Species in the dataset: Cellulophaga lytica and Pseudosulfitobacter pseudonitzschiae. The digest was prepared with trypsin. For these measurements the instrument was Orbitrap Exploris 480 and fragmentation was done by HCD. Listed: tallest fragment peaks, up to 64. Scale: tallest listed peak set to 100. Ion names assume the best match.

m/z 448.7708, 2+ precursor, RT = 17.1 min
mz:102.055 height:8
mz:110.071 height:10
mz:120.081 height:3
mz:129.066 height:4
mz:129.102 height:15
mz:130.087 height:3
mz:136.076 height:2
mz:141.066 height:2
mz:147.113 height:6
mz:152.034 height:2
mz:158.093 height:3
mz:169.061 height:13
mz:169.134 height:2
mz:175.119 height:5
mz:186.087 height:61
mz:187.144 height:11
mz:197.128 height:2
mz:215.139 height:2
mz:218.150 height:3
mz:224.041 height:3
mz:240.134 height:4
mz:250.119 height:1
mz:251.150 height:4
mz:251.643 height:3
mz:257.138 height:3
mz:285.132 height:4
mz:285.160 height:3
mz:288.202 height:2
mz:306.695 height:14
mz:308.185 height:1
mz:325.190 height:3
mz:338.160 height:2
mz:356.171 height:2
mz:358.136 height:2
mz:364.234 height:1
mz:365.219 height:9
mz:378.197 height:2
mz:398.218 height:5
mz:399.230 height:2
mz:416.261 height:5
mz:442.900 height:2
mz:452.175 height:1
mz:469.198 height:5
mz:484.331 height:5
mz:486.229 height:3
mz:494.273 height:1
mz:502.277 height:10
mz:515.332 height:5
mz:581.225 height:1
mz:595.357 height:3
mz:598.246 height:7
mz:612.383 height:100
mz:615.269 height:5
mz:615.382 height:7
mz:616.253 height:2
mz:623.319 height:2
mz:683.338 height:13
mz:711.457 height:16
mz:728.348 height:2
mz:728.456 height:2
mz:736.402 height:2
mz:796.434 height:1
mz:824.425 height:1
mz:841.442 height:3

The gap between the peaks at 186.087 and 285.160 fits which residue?
For a gap of 99.073, the match is valine (V), with residue mass 99.068.

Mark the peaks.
[(158.093, "a2"), (169.061, "b2-NH3"), (169.134, "int VP-CO"), (175.119, "y1"), (186.087, "b2"), (197.128, "int VP"), (285.160, "b3"), (288.202, "y2"), (306.695, "y5²⁺"), (325.190, "int QVP"), (416.261, "y3"), (515.332, "y4"), (595.357, "y5-NH3"), (612.383, "y5"), (711.457, "y6")]

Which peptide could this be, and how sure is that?
GQVPVQIR (prob. 0.99)
Likely also present: KENNEIIHFAK [z=3] - y1 147.113, y2 218.150, y3 365.219, b4 486.229, y4 502.277, b5 615.269, b7 841.442